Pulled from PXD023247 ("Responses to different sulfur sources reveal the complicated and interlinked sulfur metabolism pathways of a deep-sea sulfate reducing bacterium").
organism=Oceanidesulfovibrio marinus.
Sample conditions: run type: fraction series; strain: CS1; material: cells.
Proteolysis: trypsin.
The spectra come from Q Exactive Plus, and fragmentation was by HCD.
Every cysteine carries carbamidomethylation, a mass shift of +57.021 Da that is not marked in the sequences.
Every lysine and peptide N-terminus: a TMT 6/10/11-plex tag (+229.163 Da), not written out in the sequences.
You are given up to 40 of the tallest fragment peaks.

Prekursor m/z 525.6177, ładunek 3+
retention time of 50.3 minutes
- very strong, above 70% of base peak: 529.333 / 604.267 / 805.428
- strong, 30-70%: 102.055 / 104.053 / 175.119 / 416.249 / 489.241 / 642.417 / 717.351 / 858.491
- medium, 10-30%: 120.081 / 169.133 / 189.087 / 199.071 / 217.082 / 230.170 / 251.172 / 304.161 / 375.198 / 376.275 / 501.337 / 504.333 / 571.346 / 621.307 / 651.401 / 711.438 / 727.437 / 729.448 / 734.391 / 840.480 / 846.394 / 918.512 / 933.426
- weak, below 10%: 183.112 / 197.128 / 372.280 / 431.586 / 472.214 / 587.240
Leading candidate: WILSELDNAER (confident)
Bonds covered: 10 of 10; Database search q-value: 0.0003; Source protein: NADH-quinone oxidoreductase subunit D (DQK91_08940, A0A6P1ZI24); Residues the ladder does not order: none
Fragment annotation:
m/z 102.055: imm E
m/z 175.119: y1
m/z 189.087: SE-CO internal
m/z 199.071: SE-H2O internal
m/z 217.082: SE internal
m/z 230.170: tag ion
m/z 304.161: y2
m/z 375.198: y3
m/z 416.249: b1
m/z 472.214: y4-NH3
m/z 489.241: y4
m/z 501.337: a2
m/z 529.333: b2
m/z 587.240: y5-NH3
m/z 604.267: y5
m/z 642.417: b3
m/z 711.438: b4-H2O
m/z 717.351: y6
m/z 729.448: b4
m/z 840.480: b5-H2O
m/z 846.394: y7
m/z 858.491: b5
m/z 933.426: y8